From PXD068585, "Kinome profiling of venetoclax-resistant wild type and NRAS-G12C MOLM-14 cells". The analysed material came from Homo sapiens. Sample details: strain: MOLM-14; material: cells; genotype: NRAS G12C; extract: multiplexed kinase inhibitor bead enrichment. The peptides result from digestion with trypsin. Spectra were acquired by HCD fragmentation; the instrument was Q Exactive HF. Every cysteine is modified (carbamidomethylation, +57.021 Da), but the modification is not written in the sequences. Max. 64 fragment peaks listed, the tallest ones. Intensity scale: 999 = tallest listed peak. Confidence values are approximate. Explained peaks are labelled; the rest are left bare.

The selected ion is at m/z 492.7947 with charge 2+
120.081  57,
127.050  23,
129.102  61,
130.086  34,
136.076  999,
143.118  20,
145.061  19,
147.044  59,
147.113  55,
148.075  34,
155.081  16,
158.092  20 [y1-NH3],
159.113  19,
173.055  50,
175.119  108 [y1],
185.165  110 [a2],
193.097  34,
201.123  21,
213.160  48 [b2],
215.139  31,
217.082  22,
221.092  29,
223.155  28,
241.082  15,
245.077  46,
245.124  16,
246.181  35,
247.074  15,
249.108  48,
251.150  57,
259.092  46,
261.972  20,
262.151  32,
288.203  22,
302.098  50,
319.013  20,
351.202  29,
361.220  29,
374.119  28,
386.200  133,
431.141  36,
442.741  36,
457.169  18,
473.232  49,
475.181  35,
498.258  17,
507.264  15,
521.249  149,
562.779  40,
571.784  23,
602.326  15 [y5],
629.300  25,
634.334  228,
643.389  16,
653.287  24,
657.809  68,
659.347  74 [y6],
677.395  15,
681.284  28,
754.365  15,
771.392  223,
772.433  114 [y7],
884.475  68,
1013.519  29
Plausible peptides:
  LVLGEQIGR 70%